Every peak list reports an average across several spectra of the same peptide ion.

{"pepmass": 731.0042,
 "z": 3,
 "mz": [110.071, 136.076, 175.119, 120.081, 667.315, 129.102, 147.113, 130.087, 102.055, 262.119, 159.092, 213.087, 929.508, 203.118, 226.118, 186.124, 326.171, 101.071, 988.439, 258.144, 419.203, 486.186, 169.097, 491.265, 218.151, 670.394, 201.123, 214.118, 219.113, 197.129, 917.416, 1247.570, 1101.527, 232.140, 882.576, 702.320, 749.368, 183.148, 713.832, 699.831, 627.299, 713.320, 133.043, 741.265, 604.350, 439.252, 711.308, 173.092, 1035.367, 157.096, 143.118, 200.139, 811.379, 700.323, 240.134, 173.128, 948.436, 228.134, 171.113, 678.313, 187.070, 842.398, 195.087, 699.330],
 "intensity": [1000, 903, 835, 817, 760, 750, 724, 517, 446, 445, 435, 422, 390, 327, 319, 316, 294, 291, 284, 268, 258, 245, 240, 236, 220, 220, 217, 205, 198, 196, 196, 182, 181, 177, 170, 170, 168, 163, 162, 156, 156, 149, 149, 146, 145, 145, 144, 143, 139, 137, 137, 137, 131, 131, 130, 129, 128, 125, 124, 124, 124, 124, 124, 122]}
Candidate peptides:
- M(ox)FAC(cam)EHENVQPDILC(cam)LAK, 90%
Modifications: oxidation on M1, carbamidomethylation on C4 and carbamidomethylation on C15; Elemental formula: C93H147N25O30S3; Backbone bonds with an ion: 6 of 17; Organism: Escherichia coli
Interpreted peaks: 101.071 -> immonium Q; 102.055 -> immonium E; 110.071 -> immonium H; 120.081 -> immonium F; 129.102 -> y1-H2O; 130.087 -> y1-NH3; 133.043 -> immonium C(cam); 147.113 -> y1; 200.139 -> y2-H2O; 201.123 -> y2-NH3; 218.151 -> y2; 326.171 -> PDI internal; 439.252 -> PDIL internal; 491.265 -> y4; 604.350 -> y5; 929.508 -> y8; 1035.367 -> b8

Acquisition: Species: Escherichia coli. Ion dissociation was performed by HCD.